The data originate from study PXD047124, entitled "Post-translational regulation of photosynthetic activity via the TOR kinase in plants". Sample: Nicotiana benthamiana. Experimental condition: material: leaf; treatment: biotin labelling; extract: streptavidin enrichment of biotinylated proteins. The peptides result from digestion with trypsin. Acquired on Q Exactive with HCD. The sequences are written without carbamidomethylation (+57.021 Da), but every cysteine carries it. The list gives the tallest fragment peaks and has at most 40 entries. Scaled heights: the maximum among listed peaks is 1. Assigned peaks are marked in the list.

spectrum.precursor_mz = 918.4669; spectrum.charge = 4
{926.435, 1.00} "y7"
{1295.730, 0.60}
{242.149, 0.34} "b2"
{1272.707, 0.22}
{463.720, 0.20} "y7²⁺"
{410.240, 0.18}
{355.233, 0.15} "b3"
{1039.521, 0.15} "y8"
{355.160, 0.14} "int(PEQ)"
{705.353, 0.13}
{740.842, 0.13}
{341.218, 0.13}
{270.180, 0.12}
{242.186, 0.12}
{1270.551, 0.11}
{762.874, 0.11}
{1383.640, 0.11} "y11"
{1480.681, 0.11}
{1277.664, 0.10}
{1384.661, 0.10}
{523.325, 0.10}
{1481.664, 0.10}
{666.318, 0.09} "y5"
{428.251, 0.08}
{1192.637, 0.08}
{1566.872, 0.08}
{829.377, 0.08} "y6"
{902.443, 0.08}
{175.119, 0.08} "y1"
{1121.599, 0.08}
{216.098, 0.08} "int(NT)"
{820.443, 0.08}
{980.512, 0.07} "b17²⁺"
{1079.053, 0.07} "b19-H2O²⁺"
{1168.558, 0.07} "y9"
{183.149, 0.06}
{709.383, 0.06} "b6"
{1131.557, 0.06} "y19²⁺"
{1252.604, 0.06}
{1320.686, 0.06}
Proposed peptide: LQLPEQPQNTLFNHVSINTINTELPYTDQFR (good, 90%)
Mods: none | Precursor error: -1.2 ppm | Precursor neutral mass: 3669.838 Da
Further peaks fit a co-eluting peptide: WAM[Oxidation]LGAAGFVIPEAFNK (2+), giving y6 705.35, y10 1121.60, y11 1192.64, y13 1320.69